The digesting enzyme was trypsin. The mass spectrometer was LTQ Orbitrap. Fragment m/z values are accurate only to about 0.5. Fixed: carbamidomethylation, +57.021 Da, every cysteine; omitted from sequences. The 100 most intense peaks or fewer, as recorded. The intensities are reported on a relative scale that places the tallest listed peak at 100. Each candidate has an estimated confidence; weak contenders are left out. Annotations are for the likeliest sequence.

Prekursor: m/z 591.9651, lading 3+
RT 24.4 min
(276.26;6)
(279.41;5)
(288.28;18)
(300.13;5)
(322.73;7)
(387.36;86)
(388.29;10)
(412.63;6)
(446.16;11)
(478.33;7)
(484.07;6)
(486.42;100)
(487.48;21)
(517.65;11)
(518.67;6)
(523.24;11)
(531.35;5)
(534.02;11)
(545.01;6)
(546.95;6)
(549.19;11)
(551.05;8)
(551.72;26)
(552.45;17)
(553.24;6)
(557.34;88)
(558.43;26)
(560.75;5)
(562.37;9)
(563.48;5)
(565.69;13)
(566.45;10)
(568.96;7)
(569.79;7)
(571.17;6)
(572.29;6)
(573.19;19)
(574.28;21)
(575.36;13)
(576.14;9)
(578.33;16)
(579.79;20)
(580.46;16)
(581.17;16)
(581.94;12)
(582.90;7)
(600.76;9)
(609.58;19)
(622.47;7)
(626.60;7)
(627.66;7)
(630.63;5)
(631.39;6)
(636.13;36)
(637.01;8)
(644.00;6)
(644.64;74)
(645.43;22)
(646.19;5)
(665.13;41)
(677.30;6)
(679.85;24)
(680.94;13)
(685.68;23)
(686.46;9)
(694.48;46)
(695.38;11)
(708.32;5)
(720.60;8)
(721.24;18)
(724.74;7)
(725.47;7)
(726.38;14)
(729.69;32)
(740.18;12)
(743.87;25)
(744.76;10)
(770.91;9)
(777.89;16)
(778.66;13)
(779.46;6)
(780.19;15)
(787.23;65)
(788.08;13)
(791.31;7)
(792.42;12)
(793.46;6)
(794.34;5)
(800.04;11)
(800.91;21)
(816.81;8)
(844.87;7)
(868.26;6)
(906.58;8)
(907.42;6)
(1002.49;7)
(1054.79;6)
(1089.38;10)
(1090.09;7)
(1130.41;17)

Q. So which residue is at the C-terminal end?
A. Arginine, written R.

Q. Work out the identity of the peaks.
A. [(288.28, "y2"), (300.13, "b3-NH3"), (387.36, "y3"), (388.29, "y3 M+1"), (446.16, "b4"), (486.42, "y4"), (487.48, "y4 M+1"), (557.34, "y5"), (558.43, "y5 M+1"), (565.69, "b9^2"), (609.58, "b10^2"), (636.13, "b11-H2O^2"), (644.64, "y6"), (665.13, "y11^2"), (694.48, "b12^2"), (729.69, "y12^2"), (740.18, "b6"), (743.87, "b13^2"), (787.23, "y13^2"), (906.58, "y8"), (907.42, "y8 M+1"), (1130.41, "b9")]

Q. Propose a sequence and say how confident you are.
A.
  SNDEFFKDFSAVVLR (0.99)

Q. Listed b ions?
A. b4, b6, b9, b10, b12 and b13.

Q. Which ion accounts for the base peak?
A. The annotation at m/z 486.42 is y4, which stands for the last 4 residues (VVLR), charge 1+.

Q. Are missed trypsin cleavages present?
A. 1, after K7.